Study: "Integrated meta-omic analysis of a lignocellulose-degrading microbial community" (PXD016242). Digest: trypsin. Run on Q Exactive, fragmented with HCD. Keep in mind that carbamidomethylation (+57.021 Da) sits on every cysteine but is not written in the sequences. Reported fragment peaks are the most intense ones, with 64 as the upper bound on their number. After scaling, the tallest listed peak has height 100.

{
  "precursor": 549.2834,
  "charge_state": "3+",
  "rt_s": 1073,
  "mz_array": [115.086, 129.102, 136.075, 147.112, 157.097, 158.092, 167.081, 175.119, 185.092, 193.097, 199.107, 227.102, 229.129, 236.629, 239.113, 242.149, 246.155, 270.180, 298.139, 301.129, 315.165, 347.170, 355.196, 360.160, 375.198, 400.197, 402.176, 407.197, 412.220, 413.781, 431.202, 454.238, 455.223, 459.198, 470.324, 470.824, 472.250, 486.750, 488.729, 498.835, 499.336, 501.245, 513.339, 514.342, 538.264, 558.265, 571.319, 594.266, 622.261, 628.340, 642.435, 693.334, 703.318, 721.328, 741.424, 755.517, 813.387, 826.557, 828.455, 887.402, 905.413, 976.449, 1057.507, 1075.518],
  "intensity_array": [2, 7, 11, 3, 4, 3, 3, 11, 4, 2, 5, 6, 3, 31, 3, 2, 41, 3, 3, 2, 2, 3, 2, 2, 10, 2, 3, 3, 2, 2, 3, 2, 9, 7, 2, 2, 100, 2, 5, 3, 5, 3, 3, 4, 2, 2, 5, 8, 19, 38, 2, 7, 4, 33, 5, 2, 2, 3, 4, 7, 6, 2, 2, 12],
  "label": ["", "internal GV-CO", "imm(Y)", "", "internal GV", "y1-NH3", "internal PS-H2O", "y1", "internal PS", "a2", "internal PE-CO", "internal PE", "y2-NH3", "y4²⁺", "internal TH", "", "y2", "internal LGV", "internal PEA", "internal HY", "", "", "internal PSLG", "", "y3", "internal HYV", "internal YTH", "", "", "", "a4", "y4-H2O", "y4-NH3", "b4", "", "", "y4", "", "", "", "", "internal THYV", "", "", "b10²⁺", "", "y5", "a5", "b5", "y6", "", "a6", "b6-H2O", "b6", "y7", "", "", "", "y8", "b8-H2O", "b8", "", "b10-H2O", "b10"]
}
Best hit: GYTHYVPSLGVPEAR
Certainty: 99%
Alternatives: none in contention
Modifications: none
Theoretical neutral mass: 1644.8260 Da
Bonds covered: 11 of 14
Protein match: Aminotransferase (COPRO5265_1194, B5Y9Q5)
Protein positions: 60-74
Species: Coprothermobacter proteolyticus